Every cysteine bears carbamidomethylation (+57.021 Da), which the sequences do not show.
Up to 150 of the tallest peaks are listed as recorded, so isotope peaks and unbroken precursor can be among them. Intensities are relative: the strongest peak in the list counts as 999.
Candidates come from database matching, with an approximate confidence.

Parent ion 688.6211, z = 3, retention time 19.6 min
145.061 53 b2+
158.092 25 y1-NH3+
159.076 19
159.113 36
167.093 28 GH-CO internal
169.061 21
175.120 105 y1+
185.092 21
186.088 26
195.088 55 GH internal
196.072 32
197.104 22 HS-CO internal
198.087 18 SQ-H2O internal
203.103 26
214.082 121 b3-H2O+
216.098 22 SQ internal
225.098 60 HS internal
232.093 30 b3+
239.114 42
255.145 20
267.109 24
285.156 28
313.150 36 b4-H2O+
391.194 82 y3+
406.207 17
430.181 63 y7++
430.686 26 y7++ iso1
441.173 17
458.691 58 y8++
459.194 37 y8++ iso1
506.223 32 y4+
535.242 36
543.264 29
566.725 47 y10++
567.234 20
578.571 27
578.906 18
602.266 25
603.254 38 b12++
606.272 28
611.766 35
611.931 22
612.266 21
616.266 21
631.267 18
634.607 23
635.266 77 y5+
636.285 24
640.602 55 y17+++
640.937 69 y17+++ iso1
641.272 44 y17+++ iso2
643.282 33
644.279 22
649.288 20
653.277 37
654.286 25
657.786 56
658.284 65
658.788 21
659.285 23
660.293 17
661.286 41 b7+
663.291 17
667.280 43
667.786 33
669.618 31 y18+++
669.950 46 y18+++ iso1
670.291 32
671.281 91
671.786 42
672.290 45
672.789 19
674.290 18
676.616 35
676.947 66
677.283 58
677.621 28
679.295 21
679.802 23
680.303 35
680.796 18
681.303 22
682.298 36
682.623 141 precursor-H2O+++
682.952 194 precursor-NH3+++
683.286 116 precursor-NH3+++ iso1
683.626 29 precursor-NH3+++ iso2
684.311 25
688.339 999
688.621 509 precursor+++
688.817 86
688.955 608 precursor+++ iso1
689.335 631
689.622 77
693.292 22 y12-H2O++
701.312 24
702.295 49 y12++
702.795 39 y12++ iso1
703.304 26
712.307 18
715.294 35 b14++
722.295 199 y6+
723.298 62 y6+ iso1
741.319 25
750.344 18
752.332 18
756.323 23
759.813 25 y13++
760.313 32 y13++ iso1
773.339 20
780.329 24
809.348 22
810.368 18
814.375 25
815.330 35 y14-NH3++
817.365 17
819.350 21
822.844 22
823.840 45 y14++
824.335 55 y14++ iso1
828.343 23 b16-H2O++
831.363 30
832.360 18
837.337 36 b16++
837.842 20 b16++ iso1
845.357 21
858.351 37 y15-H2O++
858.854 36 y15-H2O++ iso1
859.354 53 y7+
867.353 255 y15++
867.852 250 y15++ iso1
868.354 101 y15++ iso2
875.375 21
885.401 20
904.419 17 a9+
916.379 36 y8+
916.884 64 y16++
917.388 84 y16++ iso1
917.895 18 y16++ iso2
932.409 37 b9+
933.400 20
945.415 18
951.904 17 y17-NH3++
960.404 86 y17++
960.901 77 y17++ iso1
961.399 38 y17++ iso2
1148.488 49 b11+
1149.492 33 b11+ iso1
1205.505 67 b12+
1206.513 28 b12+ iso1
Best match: GSSVSQDRDSEGHSEDSER
Probability: 0.99
Calculated monoisotopic mass: 2062.8424 Da
Error: -0.4 ppm
Matched intensity: 56%
Backbone bonds with an ion: 15 of 18
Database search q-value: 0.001
Protein's organism: Homo sapiens
Order not fixed by the main ion series: R8-D9, S10-E11, S17-E18

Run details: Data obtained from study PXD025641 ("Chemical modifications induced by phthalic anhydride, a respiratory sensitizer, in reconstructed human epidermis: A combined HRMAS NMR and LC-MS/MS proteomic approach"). The specimen is from Homo sapiens. Experimental condition: material: reconstructed human epidermis. Protein digestion was performed with trypsin. Instrument for these spectra: Q Exactive HF.